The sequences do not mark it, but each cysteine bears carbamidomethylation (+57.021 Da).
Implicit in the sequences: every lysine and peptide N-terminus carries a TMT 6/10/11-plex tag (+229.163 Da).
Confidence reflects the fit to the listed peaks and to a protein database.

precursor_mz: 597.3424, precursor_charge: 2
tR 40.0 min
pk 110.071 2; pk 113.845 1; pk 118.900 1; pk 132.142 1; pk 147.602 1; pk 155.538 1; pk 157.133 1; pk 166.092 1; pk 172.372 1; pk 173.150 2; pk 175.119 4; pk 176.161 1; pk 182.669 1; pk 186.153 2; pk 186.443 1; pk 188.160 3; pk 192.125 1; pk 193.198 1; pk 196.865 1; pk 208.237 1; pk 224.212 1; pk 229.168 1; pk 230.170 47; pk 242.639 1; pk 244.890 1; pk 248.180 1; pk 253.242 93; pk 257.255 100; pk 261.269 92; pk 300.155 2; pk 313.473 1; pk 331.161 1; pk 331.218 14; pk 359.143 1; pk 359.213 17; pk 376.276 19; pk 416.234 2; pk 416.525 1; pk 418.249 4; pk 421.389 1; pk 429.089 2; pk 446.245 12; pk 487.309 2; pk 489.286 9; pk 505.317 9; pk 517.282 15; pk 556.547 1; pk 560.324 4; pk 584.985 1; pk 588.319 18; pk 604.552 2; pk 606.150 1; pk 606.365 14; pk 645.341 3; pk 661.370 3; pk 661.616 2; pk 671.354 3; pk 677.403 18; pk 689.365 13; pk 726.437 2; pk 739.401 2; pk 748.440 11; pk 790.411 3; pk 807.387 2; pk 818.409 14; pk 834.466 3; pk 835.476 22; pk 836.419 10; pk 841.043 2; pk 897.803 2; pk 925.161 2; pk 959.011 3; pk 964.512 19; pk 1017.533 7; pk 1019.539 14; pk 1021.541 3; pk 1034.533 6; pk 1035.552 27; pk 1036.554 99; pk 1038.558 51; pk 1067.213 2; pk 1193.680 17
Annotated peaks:
cleaved tag	230.17
internal SAAT	331.16
a1	331.22
b1	359.21
y1	376.28
a2	418.25
b2	446.25
y2-H2O	487.31
a3	489.29
y2	505.32
b3	517.28
a4	560.32
b4	588.32
y3	606.37
a5	661.37
b5-H2O	671.35
y4	677.40
b5	689.37
y5	748.44
a6	790.41
b6	818.41
y6	835.48
precursor	1193.68
Plausible peptides:
#1 ESAATEK | 99%
Modified residues: only the fixed ones; Theoretical neutral mass: 1192.6705 Da; Mass error: -0.2 ppm; Explained intensity: 32%; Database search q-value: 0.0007; Source protein: Actin-modulator (MGAL_10B002664, A0A8B6D0L8); Residues: 31-37

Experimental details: The sample material stems from Mytilus galloprovincialis. The sample: run type: fraction series; material: gills; mixed conditions: control, solvent control (acetone) and TDCPP 10 µg/L at 7 and 28 days; extract: high pH reversed-phase peptide fraction; fraction: fraction 1. Protein digestion was performed with trypsin. Measurements were performed with LTQ Orbitrap Elite as the instrument.